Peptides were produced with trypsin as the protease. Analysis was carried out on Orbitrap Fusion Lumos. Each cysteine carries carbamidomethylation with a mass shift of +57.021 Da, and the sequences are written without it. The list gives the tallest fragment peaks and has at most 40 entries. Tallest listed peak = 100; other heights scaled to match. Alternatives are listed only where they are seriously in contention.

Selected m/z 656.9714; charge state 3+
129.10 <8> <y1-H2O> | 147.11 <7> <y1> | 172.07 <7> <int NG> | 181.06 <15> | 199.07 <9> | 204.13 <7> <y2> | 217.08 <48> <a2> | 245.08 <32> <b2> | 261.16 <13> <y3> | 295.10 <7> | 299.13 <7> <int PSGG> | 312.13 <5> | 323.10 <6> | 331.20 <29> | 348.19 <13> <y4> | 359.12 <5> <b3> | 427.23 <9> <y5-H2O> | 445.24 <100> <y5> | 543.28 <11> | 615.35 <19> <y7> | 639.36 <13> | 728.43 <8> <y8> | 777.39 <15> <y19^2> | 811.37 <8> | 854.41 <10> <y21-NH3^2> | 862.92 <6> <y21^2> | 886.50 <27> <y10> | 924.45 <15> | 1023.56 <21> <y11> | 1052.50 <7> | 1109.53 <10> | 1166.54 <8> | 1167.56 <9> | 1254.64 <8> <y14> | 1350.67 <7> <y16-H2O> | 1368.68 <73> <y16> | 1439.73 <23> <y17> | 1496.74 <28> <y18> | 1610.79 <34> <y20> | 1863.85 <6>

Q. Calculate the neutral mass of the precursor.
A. From (m/z − 1.00728) × 3 we get 1967.892 Da.

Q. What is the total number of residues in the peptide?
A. 23 residues in total.

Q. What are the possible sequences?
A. DENGGGAGGSGSHGTLGLPSGGK - high, 99%

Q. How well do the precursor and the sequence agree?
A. The mass error is -0.5 ppm, as the calculated m/z is 656.9717.